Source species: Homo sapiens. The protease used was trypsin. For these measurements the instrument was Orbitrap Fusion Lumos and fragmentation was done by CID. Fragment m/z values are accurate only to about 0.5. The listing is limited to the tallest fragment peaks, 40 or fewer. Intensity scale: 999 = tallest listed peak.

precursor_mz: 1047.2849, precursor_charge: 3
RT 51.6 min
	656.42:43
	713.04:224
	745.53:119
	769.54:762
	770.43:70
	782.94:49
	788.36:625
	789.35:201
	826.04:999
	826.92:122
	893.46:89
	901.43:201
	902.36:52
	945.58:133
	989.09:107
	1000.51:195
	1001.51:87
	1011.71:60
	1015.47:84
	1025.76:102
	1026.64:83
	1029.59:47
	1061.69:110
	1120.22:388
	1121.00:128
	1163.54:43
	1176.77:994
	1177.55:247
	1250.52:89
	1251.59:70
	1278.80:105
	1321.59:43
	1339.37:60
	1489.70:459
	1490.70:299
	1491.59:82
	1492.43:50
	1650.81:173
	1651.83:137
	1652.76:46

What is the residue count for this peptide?
A total of 26 residues.

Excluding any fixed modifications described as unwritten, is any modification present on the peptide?
Yes, the peptide has a TMT 6/10/11-plex tag on the N-terminus and a TMT 6/10/11-plex tag on K26.

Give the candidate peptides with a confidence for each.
{"(tmt)-SLVHAGVPASYLLIPAASYVLPEVSK(tmt)": 0.99}

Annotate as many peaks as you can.
- b11++, 656.42
- b12++, 713.04
- y12++, 745.53
- b13++, 769.54
- y5+, 788.36
- y5+ 13C, 789.35
- b14++, 826.04
- b7+, 893.46
- y6+, 901.43
- y6+ 13C, 902.36
- b17++, 945.58
- b18++, 989.09
- y7+, 1000.51
- y7+ 13C, 1001.51
- b19-H2O++ or b9+, 1061.69
- b20++, 1120.22
- y8+, 1163.54
- b21++, 1176.77
- y9+, 1250.52
- y9+ 13C, 1251.59
- y10+, 1321.59
- b24++, 1339.37
- y12+, 1489.70
- y12+ 13C, 1490.70
- b14+, 1650.81
- b14+ 13C, 1651.83

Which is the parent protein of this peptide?
Translation initiation factor eIF2B subunit delta (EIF2B4, Q9UI10), residues 375 to 400.

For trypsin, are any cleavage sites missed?
No.